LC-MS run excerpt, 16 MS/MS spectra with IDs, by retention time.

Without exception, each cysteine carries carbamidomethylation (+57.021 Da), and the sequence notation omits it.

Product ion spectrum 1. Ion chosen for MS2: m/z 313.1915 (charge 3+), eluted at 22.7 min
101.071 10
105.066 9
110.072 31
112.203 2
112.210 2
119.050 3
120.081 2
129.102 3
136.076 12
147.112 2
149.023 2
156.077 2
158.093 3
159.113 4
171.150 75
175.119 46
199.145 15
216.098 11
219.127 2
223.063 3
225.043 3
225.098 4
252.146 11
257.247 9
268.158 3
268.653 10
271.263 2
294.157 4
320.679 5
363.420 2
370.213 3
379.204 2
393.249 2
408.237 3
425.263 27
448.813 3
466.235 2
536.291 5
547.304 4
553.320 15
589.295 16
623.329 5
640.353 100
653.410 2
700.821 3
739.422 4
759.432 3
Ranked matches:
  VVVSQIHR	99%
Elemental formula: C41H72N14O11; Intensity explained: 75%; Bonds covered: 5 of 7; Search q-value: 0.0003; Measured neutral mass: 936.553 Da; Order taken from the database: I6-H7
Fragment ions:
mz,ion
175.119,y(1)
425.263,y(3)
553.320,y(4)
640.353,y(5)
320.679,y(5)^2+
739.422,y(6)
370.213,y(6)^2+
199.145,b(2)
158.093,y(1)-NH3
408.237,y(3)-NH3
536.291,y(4)-NH3
268.653,y(4)-NH3^2+
623.329,y(5)-NH3
171.150,a(2)
216.098,internal-SQ
101.071,immonium Q
110.072,immonium H

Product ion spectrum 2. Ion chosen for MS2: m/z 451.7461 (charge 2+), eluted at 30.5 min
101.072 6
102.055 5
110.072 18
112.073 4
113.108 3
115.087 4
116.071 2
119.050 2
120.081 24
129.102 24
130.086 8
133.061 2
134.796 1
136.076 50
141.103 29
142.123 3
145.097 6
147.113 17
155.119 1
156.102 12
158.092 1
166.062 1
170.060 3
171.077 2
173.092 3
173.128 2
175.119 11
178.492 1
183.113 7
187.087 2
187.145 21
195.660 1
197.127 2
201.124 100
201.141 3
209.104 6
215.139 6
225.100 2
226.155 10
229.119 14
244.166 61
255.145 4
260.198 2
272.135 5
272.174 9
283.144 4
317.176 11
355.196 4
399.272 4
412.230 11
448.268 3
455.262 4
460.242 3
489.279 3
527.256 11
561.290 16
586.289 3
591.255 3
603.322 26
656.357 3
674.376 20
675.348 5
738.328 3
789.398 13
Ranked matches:
  DILTSEPK	98%
Elemental formula: C39H67N9O15; Intensity explained: 44%; Bonds covered: 5 of 7; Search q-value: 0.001; Measured neutral mass: 901.478 Da; Order taken from the database: D1-I2, S5-E6
Fragment ions:
mz,ion
147.113,y(1)
244.166,y(2)
460.242,y(4)
561.290,y(5)
674.376,y(6)
229.119,b(2)
129.102,y(1)-H2O
130.086,y(1)-NH3
226.155,y(2)-H2O
355.196,y(3)-H2O
656.357,y(6)-H2O
201.124,a(2)
102.055,immonium E

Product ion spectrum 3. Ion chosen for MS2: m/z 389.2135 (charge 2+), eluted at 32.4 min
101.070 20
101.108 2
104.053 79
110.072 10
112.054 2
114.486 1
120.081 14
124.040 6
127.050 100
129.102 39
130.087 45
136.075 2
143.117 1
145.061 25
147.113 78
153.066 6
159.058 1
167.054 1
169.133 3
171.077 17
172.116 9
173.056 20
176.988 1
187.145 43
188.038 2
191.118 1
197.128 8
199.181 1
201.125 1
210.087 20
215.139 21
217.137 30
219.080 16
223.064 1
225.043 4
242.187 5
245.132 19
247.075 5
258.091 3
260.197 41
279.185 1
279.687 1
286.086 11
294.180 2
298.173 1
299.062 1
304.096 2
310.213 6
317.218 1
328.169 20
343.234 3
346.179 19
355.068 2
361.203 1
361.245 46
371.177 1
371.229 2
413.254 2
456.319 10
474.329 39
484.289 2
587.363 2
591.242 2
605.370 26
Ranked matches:
  GDMLTIK	99%
Elemental formula: C33H60N8O11S; Intensity explained: 72%; Bonds covered: 5 of 6; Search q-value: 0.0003; Measured neutral mass: 776.412 Da; Order taken from the database: G1-D2
Fragment ions:
mz,ion
147.113,y(1)
260.197,y(2)
361.245,y(3)
474.329,y(4)
605.370,y(5)
173.056,b(2)
304.096,b(3)
129.102,y(1)-H2O
130.087,y(1)-NH3
242.187,y(2)-H2O
343.234,y(3)-H2O
456.319,y(4)-H2O
587.363,y(5)-H2O
294.180,y(5)-H2O^2+
286.086,b(3)-H2O
145.061,a(2)
187.145,internal-LT-CO
197.128,internal-LT-H2O
215.139,internal-LT
217.137,internal-ML-CO
219.080,internal-DM-CO
245.132,internal-ML
247.075,internal-DM
328.169,internal-MLT-H2O
346.179,internal-MLT
101.108,immonium K
104.053,immonium M

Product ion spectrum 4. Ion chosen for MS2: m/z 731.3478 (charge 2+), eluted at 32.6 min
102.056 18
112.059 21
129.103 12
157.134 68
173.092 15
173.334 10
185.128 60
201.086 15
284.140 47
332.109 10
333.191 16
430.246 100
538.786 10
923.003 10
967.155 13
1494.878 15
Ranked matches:
  IAESEDAQSTPWK	90%
Elemental formula: C63H96N16O24; Intensity explained: 82%; Bonds covered: 3 of 12; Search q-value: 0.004; Measured neutral mass: 1460.681 Da; Order taken from the database: I1-A2, E3-T10, W12-K13
Fragment ions:
mz,ion
333.191,y(2)
430.246,y(3)
185.128,b(2)
129.103,y(1)-H2O
157.134,a(2)
173.092,internal-AE-CO
201.086,internal-AE
284.140,internal-PW
332.109,internal-SED
102.056,immonium E

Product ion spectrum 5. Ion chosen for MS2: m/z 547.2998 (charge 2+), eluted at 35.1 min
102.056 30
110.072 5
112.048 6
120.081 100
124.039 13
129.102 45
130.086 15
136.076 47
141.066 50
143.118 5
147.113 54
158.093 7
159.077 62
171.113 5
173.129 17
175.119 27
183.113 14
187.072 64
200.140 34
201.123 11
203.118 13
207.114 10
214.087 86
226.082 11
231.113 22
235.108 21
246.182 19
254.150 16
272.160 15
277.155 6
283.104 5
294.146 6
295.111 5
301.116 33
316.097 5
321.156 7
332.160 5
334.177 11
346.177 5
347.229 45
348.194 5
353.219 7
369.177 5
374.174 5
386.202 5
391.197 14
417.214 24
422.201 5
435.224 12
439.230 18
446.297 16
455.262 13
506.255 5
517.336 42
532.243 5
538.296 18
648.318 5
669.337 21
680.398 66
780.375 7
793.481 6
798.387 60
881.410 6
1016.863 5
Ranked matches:
  GENLYAVTVK	99%
Elemental formula: C49H80N12O16; Intensity explained: 48%; Bonds covered: 8 of 9; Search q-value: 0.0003; Measured neutral mass: 1092.585 Da; Order taken from the database: G1-E2
Fragment ions:
mz,ion
147.113,y(1)
246.182,y(2)
347.229,y(3)
446.297,y(4)
517.336,y(5)
680.398,y(6)
793.481,y(7)
187.072,b(2)
301.116,b(3)
129.102,y(1)-H2O
130.086,y(1)-NH3
283.104,b(3)-H2O
159.077,a(2)
538.296,p-H2O^2+
254.150,internal-AVT-H2O
272.160,internal-AVT
334.177,internal-YAV
348.194,internal-LYA
391.197,internal-NLY
435.224,internal-YAVT
102.056,immonium E
136.076,immonium Y

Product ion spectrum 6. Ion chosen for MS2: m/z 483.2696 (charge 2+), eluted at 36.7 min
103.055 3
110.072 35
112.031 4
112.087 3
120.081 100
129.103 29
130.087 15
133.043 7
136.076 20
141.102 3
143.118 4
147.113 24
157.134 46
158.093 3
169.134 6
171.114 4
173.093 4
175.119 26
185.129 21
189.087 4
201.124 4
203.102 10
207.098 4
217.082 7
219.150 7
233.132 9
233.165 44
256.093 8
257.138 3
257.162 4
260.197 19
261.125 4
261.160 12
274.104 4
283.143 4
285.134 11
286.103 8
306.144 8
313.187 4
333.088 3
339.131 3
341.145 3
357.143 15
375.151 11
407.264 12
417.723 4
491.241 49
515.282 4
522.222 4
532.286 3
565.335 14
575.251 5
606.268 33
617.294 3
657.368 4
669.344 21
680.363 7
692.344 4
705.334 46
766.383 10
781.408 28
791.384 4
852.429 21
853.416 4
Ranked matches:
  LATDSAFLK	99%
Elemental formula: C44H72N10O14; Intensity explained: 41%; Bonds covered: 6 of 8; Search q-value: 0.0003; Measured neutral mass: 964.525 Da; Order taken from the database: L1-A2, S5-A6
Fragment ions:
mz,ion
147.113,y(1)
260.197,y(2)
407.264,y(3)
565.335,y(5)
680.363,y(6)
781.408,y(7)
185.129,b(2)
129.103,y(1)-H2O
130.087,y(1)-NH3
417.723,y(8)-H2O^2+
157.134,a(2)
256.093,internal-DSA-H2O
274.104,internal-DSA
306.144,internal-SAF
375.151,internal-ATDS
120.081,immonium F

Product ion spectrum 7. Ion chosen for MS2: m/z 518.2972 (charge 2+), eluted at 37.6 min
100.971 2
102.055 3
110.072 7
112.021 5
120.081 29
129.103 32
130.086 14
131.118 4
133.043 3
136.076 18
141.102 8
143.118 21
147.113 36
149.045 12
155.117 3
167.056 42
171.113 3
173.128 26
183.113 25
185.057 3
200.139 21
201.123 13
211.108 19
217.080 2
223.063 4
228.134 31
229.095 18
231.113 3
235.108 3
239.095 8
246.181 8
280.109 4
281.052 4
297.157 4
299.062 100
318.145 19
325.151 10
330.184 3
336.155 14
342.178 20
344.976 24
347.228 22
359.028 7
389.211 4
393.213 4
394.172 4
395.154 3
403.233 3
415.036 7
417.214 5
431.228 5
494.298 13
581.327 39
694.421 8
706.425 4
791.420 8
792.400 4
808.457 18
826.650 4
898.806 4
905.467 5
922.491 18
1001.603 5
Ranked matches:
  INNISFTVK	99%
Elemental formula: C47H78N12O14; Intensity explained: 47%; Bonds covered: 8 of 8; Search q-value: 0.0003; Measured neutral mass: 1034.580 Da; Order taken from the database: none
Fragment ions:
mz,ion
147.113,y(1)
246.181,y(2)
347.228,y(3)
494.298,y(4)
581.327,y(5)
694.421,y(6)
808.457,y(7)
922.491,y(8)
228.134,b(2)
342.178,b(3)
129.103,y(1)-H2O
130.086,y(1)-NH3
791.420,y(7)-NH3
905.467,y(8)-NH3
211.108,b(2)-NH3
325.151,b(3)-NH3
200.139,a(2)
318.145,internal-SFT-H2O
336.155,internal-SFT
120.081,immonium F

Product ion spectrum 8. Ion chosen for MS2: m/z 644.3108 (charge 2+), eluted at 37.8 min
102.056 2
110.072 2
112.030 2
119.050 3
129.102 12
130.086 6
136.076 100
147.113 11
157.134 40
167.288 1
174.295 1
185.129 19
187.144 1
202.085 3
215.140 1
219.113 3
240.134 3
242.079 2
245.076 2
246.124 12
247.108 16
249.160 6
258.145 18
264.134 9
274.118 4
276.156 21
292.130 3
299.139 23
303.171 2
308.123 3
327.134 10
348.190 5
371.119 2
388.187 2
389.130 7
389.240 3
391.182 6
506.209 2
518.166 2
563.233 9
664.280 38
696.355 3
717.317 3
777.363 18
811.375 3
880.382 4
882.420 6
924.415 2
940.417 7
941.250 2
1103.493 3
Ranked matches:
  AIYYITGDDEK	99%
Elemental formula: C58H86N12O21; Intensity explained: 77%; Bonds covered: 9 of 10; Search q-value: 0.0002; Measured neutral mass: 1286.607 Da; Order taken from the database: A1-I2
Fragment ions:
mz,ion
147.113,y(1)
276.156,y(2)
391.182,y(3)
506.209,y(4)
563.233,y(5)
664.280,y(6)
777.363,y(7)
940.417,y(8)
1103.493,y(9)
185.129,b(2)
348.190,b(3)
129.102,y(1)-H2O
130.086,y(1)-NH3
258.145,y(2)-H2O
157.134,a(2)
187.144,internal-IT-CO
215.140,internal-IT
245.076,internal-DE
299.139,internal-YY-CO
327.134,internal-YY
389.130,internal-TGDD
102.056,immonium E
136.076,immonium Y

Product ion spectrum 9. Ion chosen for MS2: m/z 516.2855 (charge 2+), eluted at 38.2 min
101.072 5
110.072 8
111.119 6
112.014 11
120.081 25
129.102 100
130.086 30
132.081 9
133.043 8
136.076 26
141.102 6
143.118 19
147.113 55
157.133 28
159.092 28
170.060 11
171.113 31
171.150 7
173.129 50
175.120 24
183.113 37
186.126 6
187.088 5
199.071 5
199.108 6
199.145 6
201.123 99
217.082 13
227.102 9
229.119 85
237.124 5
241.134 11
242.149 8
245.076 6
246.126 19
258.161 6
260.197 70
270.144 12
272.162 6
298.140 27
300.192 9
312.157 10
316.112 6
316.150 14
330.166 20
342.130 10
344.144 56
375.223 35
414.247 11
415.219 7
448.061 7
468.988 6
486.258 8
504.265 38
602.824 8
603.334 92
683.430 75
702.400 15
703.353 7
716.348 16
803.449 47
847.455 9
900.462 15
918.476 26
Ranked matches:
  IDTVVEDLK	99%
Elemental formula: C45H78N10O17; Intensity explained: 61%; Bonds covered: 8 of 8; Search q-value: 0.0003; Measured neutral mass: 1030.556 Da; Order taken from the database: none
Fragment ions:
mz,ion
147.113,y(1)
260.197,y(2)
375.223,y(3)
504.265,y(4)
603.334,y(5)
702.400,y(6)
803.449,y(7)
918.476,y(8)
229.119,b(2)
330.166,b(3)
129.102,y(1)-H2O
130.086,y(1)-NH3
486.258,y(4)-H2O
900.462,y(8)-H2O
312.157,b(3)-H2O
201.123,a(2)
171.150,internal-VV-CO
199.071,internal-DT-H2O
199.145,internal-VV
217.082,internal-DT
245.076,internal-ED
298.140,internal-DTV-H2O
300.192,internal-TVV
316.150,internal-DTV
344.144,internal-VED
415.219,internal-DTVV

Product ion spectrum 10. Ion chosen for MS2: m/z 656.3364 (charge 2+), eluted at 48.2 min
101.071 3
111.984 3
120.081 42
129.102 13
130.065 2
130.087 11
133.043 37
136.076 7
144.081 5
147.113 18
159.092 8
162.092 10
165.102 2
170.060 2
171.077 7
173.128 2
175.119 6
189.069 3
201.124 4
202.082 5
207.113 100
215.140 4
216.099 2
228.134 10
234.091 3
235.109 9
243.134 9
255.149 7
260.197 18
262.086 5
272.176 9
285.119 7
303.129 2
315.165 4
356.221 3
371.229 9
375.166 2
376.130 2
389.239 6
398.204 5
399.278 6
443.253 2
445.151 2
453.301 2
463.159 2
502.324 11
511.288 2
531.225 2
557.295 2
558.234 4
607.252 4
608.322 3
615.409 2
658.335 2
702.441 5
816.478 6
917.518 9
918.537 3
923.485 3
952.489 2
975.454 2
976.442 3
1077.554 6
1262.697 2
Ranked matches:
  SFCTNSILEIK	99%
Elemental formula: C57H94N14O19S; Intensity explained: 71%; Bonds covered: 8 of 10; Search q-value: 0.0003; Measured neutral mass: 1310.658 Da; Order taken from the database: S1-F2, C3-T4
Fragment ions:
mz,ion
147.113,y(1)
260.197,y(2)
389.239,y(3)
502.324,y(4)
615.409,y(5)
702.441,y(6)
816.478,y(7)
1077.554,y(9)
235.109,b(2)
129.102,y(1)-H2O
130.087,y(1)-NH3
371.229,y(3)-H2O
207.113,a(2)
173.128,internal-SI-CO
201.124,internal-SI
202.082,internal-NS
215.140,internal-LE-CO
216.099,internal-TN
234.091,internal-CT-CO
243.134,internal-LE
262.086,internal-CT
285.119,internal-TNS-H2O
303.129,internal-TNS
315.165,internal-NSI
356.221,internal-ILE
376.130,internal-CTN
443.253,internal-SILE
463.159,internal-CTNS
120.081,immonium F
133.043,immonium C(cam)

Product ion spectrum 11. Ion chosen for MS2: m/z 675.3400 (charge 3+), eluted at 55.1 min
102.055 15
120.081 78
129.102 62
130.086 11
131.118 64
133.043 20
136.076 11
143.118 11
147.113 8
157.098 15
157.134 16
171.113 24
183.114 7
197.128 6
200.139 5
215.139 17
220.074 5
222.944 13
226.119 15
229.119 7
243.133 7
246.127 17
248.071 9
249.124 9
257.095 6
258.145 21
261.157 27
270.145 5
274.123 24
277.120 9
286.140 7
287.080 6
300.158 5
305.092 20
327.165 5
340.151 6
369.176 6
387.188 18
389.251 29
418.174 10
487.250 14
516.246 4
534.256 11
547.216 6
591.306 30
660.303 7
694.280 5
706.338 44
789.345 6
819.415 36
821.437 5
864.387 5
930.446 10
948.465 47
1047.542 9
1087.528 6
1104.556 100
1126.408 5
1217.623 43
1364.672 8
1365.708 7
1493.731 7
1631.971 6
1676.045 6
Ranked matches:
  ICSGLEFLGVEIDSDKNK	99%
Elemental formula: C87H142N22O31S; Intensity explained: 78%; Bonds covered: 14 of 17; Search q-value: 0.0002; Measured neutral mass: 2022.998 Da; Order taken from the database: I1-C2, S3-G4, S14-D15
Fragment ions:
mz,ion
147.113,y(1)
261.157,y(2)
389.251,y(3)
591.306,y(5)
706.338,y(6)
819.415,y(7)
948.465,y(8)
1047.542,y(9)
1104.556,y(10)
1217.623,y(11)
1493.731,y(13)
274.123,b(2)
418.174,b(4)
660.303,b(6)
129.102,y(1)-H2O
130.086,y(1)-NH3
487.250,y(4)-NH3
930.446,y(8)-H2O
1087.528,y(10)-NH3
246.127,a(2)
143.118,internal-GL-CO
157.098,internal-GV
171.113,internal-GL
215.139,internal-LE-CO
220.074,internal-CS-CO
229.119,internal-VE
243.133,internal-LE
248.071,internal-CS
249.124,internal-EF-CO
258.145,internal-SGL
277.120,internal-EF
286.140,internal-GVE
287.080,internal-CSG-H2O
300.158,internal-GLE
305.092,internal-CSG
387.188,internal-SGLE
102.055,immonium E
120.081,immonium F
133.043,immonium C(cam)

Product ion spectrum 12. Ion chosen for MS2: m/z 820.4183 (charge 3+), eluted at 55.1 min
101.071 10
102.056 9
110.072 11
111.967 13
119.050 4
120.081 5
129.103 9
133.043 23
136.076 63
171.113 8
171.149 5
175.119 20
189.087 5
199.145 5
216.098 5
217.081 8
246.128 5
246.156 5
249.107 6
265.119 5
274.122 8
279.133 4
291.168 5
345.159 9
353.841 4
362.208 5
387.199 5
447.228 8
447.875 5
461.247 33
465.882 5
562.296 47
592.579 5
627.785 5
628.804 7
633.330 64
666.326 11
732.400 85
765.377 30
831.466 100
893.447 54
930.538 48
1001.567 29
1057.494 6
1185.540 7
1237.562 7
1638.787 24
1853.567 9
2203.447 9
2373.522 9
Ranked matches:
  IVHGSDGVQYECLAVVVATGASAR	99%
Elemental formula: C105H171N31O35S; Intensity explained: 78%; Bonds covered: 12 of 23; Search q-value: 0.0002; Measured neutral mass: 2458.233 Da; Order taken from the database: I1-G7, V8-Q9, Y10-E11, C12-L13, G20-S22
Fragment ions:
mz,ion
175.119,y(1)
246.156,y(2)
461.247,y(5)
562.296,y(6)
633.330,y(7)
732.400,y(8)
831.466,y(9)
930.538,y(10)
1001.567,y(11)
666.326,b(7)
893.447,b(9)
447.228,b(9)^2+
1185.540,b(11)
387.199,y(4)-NH3
171.113,internal-AV
171.149,internal-VV-CO
199.145,internal-VV
216.098,internal-GAS
246.128,internal-CL-CO
274.122,internal-CL
345.159,internal-CLA
101.071,immonium Q
102.056,immonium E
110.072,immonium H
133.043,immonium C(cam)
136.076,immonium Y

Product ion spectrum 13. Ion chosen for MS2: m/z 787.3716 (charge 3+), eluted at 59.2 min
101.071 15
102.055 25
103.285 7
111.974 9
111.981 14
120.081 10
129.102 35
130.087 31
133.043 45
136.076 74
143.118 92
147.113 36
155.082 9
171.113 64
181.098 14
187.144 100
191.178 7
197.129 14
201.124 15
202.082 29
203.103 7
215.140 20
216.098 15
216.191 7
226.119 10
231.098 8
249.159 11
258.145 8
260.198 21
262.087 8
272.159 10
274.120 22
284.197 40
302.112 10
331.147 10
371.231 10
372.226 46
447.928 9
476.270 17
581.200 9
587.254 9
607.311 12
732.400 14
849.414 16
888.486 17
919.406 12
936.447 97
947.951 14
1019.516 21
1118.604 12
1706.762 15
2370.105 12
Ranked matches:
  GIIYCSNLCTEISQNMSEIK	90%
Elemental formula: C98H162N26O35S3; Intensity explained: 61%; Bonds covered: 8 of 19; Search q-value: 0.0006; Measured neutral mass: 2359.093 Da; Order taken from the database: G1-I2, Y4-I12, Q14-N15, S17-E18
Fragment ions:
mz,ion
147.113,y(1)
260.198,y(2)
476.270,y(4)
607.311,y(5)
849.414,y(7)
936.447,y(8)
171.113,b(2)
284.197,b(3)
129.102,y(1)-H2O
130.087,y(1)-NH3
371.231,y(3)-H2O
143.118,a(2)
201.124,internal-IS
202.082,internal-SN
203.103,internal-TE-CO
216.098,internal-SQ
231.098,internal-TE
262.087,internal-CT
274.120,internal-LC
101.071,immonium Q
102.055,immonium E
133.043,immonium C(cam)
136.076,immonium Y

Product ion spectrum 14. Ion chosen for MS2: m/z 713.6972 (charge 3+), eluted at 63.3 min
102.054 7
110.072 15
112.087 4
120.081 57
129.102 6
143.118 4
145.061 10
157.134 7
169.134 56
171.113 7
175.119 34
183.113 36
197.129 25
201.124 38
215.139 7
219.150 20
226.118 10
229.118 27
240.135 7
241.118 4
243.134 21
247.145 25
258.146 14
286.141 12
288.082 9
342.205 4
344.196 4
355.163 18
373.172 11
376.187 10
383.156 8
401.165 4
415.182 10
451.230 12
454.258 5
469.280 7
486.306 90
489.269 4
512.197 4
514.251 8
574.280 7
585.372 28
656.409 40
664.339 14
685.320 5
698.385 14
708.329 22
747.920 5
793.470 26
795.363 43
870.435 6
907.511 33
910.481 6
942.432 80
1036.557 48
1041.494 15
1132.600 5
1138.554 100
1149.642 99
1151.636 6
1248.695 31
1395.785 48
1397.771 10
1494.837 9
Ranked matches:
  TSTGNIAGVSIPVFSGAEFER	90%
Elemental formula: C94H147N25O32; Intensity explained: 30%; Bonds covered: 8 of 20; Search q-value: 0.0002; Measured neutral mass: 2138.070 Da; Order taken from the database: T1-I6, A7-I11, G16-E18, F19-E20
Fragment ions:
mz,ion
175.119,y(1)
451.230,y(3)
226.118,y(3)^2+
708.329,y(6)
795.363,y(7)
942.432,y(8)
1041.494,y(9)
1138.554,y(10)
574.280,b(6)
685.320,b(8)-NH3
870.435,b(10)-H2O
344.196,internal-PVF
102.054,immonium E
112.087,immonium R-NH3
120.081,immonium F

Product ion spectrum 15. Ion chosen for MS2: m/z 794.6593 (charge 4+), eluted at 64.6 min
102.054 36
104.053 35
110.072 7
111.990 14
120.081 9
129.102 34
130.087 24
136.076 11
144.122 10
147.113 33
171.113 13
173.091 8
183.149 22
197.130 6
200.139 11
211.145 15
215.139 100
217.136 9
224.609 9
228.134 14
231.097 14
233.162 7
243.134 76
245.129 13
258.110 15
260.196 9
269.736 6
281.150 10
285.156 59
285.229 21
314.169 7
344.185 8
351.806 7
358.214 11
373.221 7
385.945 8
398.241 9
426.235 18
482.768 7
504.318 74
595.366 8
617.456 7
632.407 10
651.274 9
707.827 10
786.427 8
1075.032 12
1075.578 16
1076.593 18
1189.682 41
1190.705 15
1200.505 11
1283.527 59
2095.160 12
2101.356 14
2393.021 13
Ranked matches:
  LEAGMPLYGHEMNEETLATELTLKPFIK	90%
Elemental formula: C143H227N33O44S2; Intensity explained: 47%; Bonds covered: 7 of 27; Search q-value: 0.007; Measured neutral mass: 3174.608 Da; Order taken from the database: L1-E2, G4-A18, T19-L23, P25-F26
Fragment ions:
mz,ion
147.113,y(1)
260.196,y(2)
504.318,y(4)
632.407,y(5)
595.366,y(10)^2+
243.134,b(2)
314.169,b(3)
129.102,y(1)-H2O
130.087,y(1)-NH3
215.139,a(2)
258.110,internal-EAG
358.214,internal-PFI
373.221,internal-KPF
102.054,immonium E
104.053,immonium M
110.072,immonium H
120.081,immonium F
136.076,immonium Y

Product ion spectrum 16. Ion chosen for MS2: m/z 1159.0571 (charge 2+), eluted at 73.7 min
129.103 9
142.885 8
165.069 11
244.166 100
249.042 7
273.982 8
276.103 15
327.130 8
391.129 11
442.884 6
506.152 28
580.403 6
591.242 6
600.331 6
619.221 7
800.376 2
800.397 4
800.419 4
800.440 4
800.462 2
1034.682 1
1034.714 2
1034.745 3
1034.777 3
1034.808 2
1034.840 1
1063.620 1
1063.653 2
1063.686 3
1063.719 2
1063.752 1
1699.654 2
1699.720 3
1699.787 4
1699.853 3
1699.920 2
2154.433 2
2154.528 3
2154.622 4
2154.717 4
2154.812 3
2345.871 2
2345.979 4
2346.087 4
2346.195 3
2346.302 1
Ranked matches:
  M(ox)QDDITDGVNWLIAEGIADPK	90%
Elemental formula: C100H157N25O36S; Intensity explained: 58%; Bonds covered: 6 of 20; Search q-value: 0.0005; Measured neutral mass: 2316.100 Da; Order taken from the database: M1-Q2, I5-I13, A14-E15, G16-D19, P20-K21
Fragment ions:
mz,ion
244.166,y(2)
600.331,y(6)
800.419,y(8)
276.103,b(2)
391.129,b(3)
506.152,b(4)
129.103,y(1)-H2O
327.130,b(3)-CH4SO
1699.787,b(15)-H2O

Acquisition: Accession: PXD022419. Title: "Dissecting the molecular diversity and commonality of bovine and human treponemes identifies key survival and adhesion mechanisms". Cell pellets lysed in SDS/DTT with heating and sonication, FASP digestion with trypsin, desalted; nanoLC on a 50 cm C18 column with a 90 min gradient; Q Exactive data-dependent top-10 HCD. The proteins had been digested by trypsin. What were the spectra measured on? Q Exactive.